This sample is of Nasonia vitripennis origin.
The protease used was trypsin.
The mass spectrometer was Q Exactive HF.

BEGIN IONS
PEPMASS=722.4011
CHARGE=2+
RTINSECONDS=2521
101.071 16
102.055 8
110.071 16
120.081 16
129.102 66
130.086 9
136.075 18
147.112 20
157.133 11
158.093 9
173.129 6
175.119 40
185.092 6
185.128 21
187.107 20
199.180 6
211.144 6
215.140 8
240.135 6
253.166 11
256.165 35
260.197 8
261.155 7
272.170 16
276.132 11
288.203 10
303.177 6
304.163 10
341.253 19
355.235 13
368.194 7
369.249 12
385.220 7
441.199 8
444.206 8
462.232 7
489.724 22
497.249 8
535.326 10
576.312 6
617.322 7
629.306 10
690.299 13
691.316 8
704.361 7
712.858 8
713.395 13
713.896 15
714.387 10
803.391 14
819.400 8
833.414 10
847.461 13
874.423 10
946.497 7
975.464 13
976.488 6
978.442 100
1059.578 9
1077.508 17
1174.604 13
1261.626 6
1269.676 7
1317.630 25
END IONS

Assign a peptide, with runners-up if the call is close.
IRDIISQVQSER
Match probability: 99%

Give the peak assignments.
* 101.071 = imm(Q)
* 102.055 = imm(E)
* 158.093 = y1-NH3
* 175.119 = y1
* 253.166 = b2-NH3
* 304.163 = y2
* 368.194 = b3-NH3
* 385.220 = b3
* 713.395 = precursor-H2O²⁺
* 713.896 = precursor-H2O²⁺ M+1
* 833.414 = y7
* 946.497 = y8
* 1059.578 = y9
* 1174.604 = y10
* 1269.676 = b11